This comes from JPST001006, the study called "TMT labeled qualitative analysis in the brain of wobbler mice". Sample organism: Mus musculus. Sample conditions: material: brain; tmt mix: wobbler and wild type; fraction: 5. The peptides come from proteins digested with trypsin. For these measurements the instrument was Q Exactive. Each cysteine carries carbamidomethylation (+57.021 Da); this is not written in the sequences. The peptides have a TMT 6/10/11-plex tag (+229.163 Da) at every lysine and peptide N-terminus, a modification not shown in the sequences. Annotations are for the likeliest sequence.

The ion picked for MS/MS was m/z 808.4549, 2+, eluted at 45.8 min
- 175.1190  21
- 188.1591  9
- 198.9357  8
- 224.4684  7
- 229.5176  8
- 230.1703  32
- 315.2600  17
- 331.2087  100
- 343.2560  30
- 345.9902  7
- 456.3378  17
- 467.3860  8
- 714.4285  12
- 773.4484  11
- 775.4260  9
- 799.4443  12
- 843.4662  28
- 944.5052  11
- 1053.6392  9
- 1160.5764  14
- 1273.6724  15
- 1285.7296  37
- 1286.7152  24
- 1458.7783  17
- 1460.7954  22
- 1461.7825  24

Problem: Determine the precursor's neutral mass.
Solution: Result 1614.895 Da; calc: (m/z − 1.00728) × 2.

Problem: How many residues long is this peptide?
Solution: Residue count: 12.

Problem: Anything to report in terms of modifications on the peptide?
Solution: No, there is none to report.

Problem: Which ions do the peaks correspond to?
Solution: 175.1190 y1 +R | 331.2087 y3 +GV | 773.4484 y7 | 1160.5764 y10 +EEE | 1273.6724 y11 +L | 343.2560 b1 +L | 456.3378 b2 +L | 714.4285 b4 +EE | 843.4662 b5 +E | 944.5052 b6 +T | 1285.7296 b9 +LID | 315.2600 a1 | 799.4443 parent-H2O 2+ | 230.1703 tag ion

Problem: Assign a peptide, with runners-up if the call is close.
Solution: LLEEETLIDGVR
Confidence: very strong, 99%

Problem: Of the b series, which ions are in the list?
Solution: b1, b2, b4, b5, b6 and b9.

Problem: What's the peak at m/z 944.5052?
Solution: The identity of the m/z 944.5052 peak is b6: the first 6 residues (LLEEET), charge 1+.

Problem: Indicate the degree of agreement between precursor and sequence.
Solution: The calculated m/z is 808.4588, so the error is -4.9 ppm.

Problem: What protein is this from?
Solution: Cholesterol 24-hydroxylase (Cyp46a1, Q9WVK8), residues 373 to 384.